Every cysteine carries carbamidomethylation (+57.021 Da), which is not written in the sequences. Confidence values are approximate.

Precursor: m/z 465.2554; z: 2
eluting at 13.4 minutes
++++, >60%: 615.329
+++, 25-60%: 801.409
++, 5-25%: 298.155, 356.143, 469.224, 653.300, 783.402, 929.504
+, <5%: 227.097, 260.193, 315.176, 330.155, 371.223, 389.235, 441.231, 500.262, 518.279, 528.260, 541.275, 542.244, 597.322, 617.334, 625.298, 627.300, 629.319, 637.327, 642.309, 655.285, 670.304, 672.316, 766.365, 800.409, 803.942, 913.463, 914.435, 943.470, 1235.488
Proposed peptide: KWPEELK
ID confidence: 99%
Alternative assignments: nothing close
Mods: none
Elemental formula: C44H68N10O12
Precursor error: -6.0 ppm
Explained intensity: 87%
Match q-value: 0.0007
Source protein: Aconitate hydratase, mitochondrial (PDIGIT_LOCUS11642, A0A9W4UKW9)
Location: 372-378
Peptide ends: one end was not made by the enzyme
Labelled peaks: 260.19 -> y_2, 298.16 -> b_2-NH3, 315.18 -> b_2, 356.14 -> internal-PEE, 371.22 -> y_3-H2O, 389.24 -> y_3, 469.22 -> internal-PEEL, 500.26 -> y_4-H2O, 518.28 -> y_4, 541.28 -> b_4, 597.32 -> y_5-H2O, 615.33 -> y_5, 653.30 -> b_5-NH3, 670.30 -> b_5, 766.37 -> b_6-NH3, 783.40 -> b_6, 801.41 -> y_6, 929.50 -> precursor

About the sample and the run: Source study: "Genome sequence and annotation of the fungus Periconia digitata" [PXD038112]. The sample was obtained from Periconia digitata. Recorded for this sample: strain: Y3 (CNCM I-4278); material: mycelium. Proteins were proteolysed with trypsin. Instrument = timsTOF Pro.